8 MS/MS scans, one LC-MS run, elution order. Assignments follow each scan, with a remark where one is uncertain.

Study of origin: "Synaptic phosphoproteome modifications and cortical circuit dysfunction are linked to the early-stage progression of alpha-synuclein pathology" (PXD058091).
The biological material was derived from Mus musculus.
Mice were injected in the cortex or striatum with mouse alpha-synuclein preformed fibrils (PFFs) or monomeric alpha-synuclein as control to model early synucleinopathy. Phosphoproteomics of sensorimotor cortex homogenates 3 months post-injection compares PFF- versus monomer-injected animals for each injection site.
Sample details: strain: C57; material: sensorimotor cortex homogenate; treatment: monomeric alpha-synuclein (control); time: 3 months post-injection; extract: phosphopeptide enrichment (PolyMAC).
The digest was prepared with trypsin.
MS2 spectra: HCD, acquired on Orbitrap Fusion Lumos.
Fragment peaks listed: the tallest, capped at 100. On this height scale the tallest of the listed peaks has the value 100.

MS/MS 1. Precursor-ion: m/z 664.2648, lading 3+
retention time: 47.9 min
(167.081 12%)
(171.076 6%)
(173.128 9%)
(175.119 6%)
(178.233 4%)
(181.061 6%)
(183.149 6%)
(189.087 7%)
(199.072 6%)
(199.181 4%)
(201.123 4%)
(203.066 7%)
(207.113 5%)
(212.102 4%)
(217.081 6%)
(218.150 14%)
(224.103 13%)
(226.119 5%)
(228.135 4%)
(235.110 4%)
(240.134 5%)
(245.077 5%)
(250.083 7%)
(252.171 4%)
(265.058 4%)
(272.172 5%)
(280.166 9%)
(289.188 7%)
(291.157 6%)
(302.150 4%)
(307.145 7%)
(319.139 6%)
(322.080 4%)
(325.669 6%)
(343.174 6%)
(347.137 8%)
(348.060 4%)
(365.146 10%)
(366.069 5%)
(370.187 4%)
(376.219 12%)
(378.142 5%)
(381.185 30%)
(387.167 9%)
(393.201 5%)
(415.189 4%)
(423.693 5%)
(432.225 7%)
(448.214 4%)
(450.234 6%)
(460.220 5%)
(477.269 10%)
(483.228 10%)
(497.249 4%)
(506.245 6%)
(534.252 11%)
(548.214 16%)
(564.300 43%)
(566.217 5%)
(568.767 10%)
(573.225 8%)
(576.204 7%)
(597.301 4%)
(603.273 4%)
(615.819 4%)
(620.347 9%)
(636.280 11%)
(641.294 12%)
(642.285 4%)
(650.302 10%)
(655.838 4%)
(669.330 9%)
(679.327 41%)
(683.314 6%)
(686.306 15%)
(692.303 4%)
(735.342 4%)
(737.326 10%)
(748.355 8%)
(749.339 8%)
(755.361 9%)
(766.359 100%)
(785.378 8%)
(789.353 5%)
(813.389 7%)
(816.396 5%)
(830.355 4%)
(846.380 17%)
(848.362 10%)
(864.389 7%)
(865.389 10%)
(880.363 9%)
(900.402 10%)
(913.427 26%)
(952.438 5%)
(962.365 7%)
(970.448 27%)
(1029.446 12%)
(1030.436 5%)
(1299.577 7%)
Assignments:
  218.15 y2 +AK
  289.19 y3 +A
  376.22 y4 +S
  477.27 y5 +T
  564.30 y6 +S
  679.33 y7 +D
  766.36 y8 +S
  913.43 y9 +F
  970.45 y10 +G
  534.25 y11++ +P
  217.08 b2 +ES
  201.12 y2-NH3
  748.36 y8-H2O
  749.34 y8-NH3
  448.21 y9-H2O++
  952.44 y10-H2O
  568.77 y12-H3PO4++
  1299.58 y13-H3PO4
  650.30 y13-H3PO4++
  755.36 y15-H3PO4++
  199.07 b2-H2O
  366.07 b3-H2O
  576.20 b5-H2O
  189.09 a2
  203.07 internal SD
  207.11 internal FS-CO
  235.11 internal FS
  265.06 internal S(+79.97)P
  302.15 internal PGF
  322.08 internal S(+79.97)PG
  378.14 internal S(+79.97)PL
Top candidate: ESS(+79.97)PLYS(+79.97)PGFSDSTSAAK, 95%
Probably co-isolated: HGC(+57.02)AFLVDEVQTGGGC(+57.02)TGK, 3+, precursor 664.97. Ions: b5 573.23, y7 636.28, b6 686.31, y8 737.33, b7 785.38, y9 865.39, b8 900.40, b9 1029.45

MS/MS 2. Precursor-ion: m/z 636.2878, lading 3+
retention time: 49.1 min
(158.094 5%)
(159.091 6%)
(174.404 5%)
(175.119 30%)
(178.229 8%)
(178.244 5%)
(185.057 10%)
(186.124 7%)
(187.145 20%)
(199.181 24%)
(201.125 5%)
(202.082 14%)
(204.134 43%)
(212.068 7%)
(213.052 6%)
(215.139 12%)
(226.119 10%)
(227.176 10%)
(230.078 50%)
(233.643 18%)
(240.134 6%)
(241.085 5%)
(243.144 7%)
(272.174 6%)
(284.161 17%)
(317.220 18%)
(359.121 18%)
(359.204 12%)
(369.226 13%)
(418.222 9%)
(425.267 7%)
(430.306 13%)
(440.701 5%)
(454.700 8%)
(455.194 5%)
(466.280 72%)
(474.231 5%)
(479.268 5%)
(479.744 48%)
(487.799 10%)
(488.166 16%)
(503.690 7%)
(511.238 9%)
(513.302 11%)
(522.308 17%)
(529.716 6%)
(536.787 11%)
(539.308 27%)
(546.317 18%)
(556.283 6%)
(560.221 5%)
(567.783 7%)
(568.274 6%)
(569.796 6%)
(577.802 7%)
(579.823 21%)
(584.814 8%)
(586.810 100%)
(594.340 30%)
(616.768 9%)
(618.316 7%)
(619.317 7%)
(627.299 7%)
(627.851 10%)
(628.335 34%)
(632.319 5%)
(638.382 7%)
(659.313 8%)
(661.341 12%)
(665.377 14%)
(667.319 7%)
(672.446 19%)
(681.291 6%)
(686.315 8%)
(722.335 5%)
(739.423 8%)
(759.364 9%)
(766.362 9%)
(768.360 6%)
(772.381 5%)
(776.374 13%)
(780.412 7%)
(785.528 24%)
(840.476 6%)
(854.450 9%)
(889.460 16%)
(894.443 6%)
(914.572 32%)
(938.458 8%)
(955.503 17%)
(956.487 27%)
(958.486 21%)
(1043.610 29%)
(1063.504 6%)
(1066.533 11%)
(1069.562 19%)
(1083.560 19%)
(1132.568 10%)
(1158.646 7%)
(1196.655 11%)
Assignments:
  175.12 y1 +R
  272.17 y2 +P
  369.23 y3 +P
  466.28 y4 +P
  233.64 y4++
  594.34 y6 +GA
  665.38 y7 +A
  780.41 y8 +D
  230.08 b2 +DN
  158.09 y1-NH3
  1132.57 y11-H3PO4
  212.07 b2-H2O
  213.05 b2-NH3
  659.31 b6-H2O
  202.08 a2
  226.12 internal GAP
  159.09 immonium W
Top candidate: DNFTKAPS(+79.97)WDAGAPPPR, 80%; else DNFT(+79.97)KAPSWDAGAPPPR, 15%
Same sequence; the site is what is uncertain.

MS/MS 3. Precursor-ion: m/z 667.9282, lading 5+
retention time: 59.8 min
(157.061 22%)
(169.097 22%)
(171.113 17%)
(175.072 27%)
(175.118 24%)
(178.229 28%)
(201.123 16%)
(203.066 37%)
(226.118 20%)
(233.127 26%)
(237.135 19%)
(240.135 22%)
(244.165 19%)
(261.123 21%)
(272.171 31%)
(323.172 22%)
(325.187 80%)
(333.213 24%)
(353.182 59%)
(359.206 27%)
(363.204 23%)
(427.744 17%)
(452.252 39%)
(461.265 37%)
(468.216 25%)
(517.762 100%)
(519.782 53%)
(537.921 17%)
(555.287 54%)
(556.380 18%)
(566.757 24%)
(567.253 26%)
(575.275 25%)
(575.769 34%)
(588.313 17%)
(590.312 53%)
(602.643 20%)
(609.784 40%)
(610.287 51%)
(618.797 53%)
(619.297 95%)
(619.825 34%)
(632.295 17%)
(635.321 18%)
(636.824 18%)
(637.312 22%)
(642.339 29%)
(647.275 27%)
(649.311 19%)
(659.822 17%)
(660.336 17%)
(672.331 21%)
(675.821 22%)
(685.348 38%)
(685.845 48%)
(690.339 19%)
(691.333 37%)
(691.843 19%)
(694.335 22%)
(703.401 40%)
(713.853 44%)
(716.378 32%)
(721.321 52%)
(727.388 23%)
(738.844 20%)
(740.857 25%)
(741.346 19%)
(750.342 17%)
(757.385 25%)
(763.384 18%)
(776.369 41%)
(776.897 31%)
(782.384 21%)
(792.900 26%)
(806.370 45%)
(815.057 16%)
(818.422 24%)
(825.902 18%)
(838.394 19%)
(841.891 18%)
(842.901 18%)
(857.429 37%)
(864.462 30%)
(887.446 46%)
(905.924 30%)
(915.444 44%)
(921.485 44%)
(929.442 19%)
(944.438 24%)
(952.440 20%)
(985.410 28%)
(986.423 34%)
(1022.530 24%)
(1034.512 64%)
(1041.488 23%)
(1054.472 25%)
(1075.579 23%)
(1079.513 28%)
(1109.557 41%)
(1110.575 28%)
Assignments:
  175.12 y1 +R
  272.17 y2 +P
  359.21 y3 +S
  864.46 y8
  921.49 y9 +G
  1022.53 y10 +T
  1109.56 y11 +S
  555.29 y11++
  636.82 y12++ +Y
  685.35 y13++ +P
  713.85 y14++ +G
  763.38 y15++ +V
  741.35 y21+++
  363.20 b3 +KFS
  721.32 b12++
  806.37 b14++ +LG
  537.92 b14+++
  841.89 b15++ +A
  905.92 b16++ +Q
  637.31 b17+++ +V
  452.25 y9-H2O++
  818.42 y16-H2O++
  632.30 b11-H2O++
  672.33 b12-H3PO4++
  757.39 b14-H3PO4++
  792.90 b15-H3PO4++
  226.12 internal PAG
  685.85 y13++ iso1
Top candidate: KFSLQERPAGS(+79.97)C(+57.02)LGAQVGPYSTGPASHISPR, 60%; else KFS(+79.97)LQERPAGSC(+57.02)LGAQVGPYSTGPASHISPR, 40%
Same sequence; the site is what is uncertain.

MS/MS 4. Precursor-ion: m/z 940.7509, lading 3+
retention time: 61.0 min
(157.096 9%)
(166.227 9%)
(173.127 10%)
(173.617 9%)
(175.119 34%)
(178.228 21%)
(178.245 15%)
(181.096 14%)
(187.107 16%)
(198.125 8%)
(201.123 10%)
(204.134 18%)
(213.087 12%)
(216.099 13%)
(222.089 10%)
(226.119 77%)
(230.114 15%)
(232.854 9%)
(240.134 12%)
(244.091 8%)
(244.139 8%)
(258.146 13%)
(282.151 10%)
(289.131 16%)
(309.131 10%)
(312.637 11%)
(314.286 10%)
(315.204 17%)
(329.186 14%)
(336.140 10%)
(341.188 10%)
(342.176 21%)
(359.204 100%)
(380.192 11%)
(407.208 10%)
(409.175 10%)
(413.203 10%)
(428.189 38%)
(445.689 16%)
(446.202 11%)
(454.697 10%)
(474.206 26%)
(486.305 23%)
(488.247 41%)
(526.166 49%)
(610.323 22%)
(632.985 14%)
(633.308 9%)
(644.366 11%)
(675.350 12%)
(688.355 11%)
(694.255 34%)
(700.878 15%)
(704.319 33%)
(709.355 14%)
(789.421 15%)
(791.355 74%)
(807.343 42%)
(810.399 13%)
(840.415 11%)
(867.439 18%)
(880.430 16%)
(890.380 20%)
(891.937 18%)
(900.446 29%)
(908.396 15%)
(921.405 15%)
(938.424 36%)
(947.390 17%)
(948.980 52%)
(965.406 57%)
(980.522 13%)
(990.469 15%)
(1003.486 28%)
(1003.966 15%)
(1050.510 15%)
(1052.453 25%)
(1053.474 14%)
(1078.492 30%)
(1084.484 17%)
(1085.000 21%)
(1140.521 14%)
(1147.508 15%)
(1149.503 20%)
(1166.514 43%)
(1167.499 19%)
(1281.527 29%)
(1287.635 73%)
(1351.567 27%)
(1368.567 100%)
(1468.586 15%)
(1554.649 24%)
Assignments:
  175.12 y1 +R
  359.20 y3 +PS
  488.25 y4 +E
  704.32 y6 +SE
  791.36 y7 +S
  938.42 y8 +F
  1052.45 y9 +N
  1166.51 y10 +N
  1281.53 y11 +D
  1368.57 y12 +S
  1554.65 y14 +SV
  244.14 b2 +RS
  526.17 b4 +S(+79.97)D
  694.26 b6 +PA
  807.34 b7 +L
  908.40 b8 +T
  454.70 b8++
  965.41 b9 +G
  1078.49 b10 +L
  341.19 y3-H2O
  342.18 y3-NH3
  921.41 y8-NH3
  428.19 b4-H3PO4
  709.36 b7-H3PO4
  810.40 b8-H3PO4
  890.38 b8-H2O
  445.69 b8-H2O++
  867.44 b9-H3PO4
  947.39 b9-H2O
  474.21 b9-H2O++
  980.52 b10-H3PO4
  1147.51 b11-H2O
  1053.47 b21-H3PO4++
  173.13 internal LS-CO
  187.11 internal SV
  201.12 internal LS
  213.09 internal DP
  240.13 internal GLS-H2O
  258.15 internal GLS
Top candidate: RSS(+79.97)DPALTGLSTSVSDNNFSSEEPSR, 75%; else RS(+79.97)SDPALTGLSTSVSDNNFSSEEPSR, 25%
Same sequence; the site is what is uncertain.

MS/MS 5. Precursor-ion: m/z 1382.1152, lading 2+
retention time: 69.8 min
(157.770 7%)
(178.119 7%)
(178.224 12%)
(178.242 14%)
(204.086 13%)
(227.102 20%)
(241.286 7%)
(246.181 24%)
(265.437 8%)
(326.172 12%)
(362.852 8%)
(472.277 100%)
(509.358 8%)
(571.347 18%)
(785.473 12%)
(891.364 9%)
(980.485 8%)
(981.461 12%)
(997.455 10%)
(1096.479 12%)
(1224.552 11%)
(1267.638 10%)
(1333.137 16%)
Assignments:
  246.18 y2 +VK
  472.28 y4 +PE
  571.35 y5 +V
  785.47 y7 +LT
  981.46 b10
  1096.48 b11 +D
  1224.55 b12 +Q
  997.46 y18-H3PO4++
  891.36 b17-H3PO4++
  1333.14 prec-H3PO4++
  227.10 internal PE
  326.17 internal VPE
Top candidate: AEALSSLHGDDQDS(+79.97)EDEVLTVPEVK, 85%

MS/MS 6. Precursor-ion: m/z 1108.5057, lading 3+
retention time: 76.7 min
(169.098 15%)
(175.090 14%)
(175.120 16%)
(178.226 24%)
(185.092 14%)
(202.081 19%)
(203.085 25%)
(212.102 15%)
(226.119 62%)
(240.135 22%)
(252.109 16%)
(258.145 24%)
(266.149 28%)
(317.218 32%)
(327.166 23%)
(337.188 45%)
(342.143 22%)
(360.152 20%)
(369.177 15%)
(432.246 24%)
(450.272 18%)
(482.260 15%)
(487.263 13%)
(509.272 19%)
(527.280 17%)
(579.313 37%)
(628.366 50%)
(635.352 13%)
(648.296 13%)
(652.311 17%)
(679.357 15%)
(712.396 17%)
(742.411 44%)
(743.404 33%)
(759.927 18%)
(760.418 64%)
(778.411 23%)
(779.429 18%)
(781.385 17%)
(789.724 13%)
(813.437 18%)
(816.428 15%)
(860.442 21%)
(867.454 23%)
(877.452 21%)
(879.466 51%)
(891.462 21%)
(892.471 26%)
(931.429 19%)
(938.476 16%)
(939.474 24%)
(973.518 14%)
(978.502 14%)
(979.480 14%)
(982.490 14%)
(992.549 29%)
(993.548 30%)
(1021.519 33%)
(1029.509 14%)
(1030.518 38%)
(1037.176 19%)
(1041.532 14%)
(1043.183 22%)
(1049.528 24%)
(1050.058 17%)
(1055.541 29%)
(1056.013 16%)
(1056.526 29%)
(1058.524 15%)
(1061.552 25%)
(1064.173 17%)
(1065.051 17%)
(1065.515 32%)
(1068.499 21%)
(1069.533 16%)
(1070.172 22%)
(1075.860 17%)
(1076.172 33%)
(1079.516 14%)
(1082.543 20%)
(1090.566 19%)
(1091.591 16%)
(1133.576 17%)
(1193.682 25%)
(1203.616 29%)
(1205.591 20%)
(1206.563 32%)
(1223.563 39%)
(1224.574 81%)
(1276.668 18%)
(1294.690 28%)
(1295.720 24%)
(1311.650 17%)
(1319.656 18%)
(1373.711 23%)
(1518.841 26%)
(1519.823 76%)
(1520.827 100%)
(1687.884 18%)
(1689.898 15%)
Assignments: nothing assigned
Top candidate: not identified

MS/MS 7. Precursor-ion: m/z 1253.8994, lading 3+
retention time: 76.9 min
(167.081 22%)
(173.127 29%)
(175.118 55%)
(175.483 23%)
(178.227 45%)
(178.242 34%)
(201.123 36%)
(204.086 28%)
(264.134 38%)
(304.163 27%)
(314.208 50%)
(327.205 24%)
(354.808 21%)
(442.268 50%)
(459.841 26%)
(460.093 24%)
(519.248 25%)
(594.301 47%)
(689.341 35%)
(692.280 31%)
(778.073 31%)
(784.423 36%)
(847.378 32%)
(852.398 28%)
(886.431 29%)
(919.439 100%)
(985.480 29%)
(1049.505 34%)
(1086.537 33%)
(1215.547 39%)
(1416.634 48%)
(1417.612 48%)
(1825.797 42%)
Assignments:
  175.12 y1 +R
  304.16 y2 +E
  985.48 y8
  1086.54 y9 +T
  1215.55 y10 +E
  1416.63 y12 +SN
  919.44 y16++
  689.34 b6
Top candidate: RPYTGNPQYTYNNWS(+79.97)PPVQSNETSNGYFLER, 30%; else RPYTGNPQY(+79.97)TYNNWSPPVQSNETSNGYFLER, 30%; else RPYTGNPQYTY(+79.97)NNWSPPVQSNETSNGYFLER, 20%; else RPYTGNPQYT(+79.97)YNNWSPPVQSNETSNGYFLER, 10%
Same sequence; the site is what is uncertain.

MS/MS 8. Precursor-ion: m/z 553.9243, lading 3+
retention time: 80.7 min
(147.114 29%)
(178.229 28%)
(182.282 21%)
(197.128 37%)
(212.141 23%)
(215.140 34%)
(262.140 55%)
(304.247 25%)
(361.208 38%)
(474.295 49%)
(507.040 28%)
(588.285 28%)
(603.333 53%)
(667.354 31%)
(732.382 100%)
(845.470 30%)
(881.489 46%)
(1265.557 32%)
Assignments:
  147.11 y1 +K
  262.14 y2 +D
  361.21 y3 +V
  474.30 y4 +L
  603.33 y5 +E
  732.38 y6 +E
  845.47 y7 +L
  588.29 b6-H3PO4
Top candidate: S(+79.97)KSMTAELEELVDK, 40%; else SKS(+79.97)MTAELEELVDK, 35%; else SKSMT(+79.97)AELEELVDK, 20%
Same sequence; the site is what is uncertain.